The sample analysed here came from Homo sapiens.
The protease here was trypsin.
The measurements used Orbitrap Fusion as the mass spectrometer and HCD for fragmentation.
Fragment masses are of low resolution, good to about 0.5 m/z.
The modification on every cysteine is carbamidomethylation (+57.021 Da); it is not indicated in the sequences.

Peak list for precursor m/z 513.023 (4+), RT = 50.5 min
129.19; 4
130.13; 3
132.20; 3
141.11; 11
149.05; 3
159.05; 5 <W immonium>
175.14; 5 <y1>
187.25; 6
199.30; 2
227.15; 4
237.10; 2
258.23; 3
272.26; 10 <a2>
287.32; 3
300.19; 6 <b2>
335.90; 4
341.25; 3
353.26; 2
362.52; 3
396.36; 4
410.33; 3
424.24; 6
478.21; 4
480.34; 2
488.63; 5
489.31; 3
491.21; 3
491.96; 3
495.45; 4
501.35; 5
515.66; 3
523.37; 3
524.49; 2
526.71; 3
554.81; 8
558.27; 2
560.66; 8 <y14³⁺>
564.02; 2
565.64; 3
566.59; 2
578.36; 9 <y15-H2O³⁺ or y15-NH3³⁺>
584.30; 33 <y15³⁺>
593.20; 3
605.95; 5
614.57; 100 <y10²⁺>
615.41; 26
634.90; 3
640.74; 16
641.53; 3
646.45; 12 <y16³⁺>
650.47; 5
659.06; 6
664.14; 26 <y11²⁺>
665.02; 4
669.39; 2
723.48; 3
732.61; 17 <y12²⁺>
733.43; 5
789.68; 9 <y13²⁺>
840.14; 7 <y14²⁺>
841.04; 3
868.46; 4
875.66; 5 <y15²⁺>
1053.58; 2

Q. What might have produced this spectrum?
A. LWATNHVPEMVRPTLER
Probability: 99%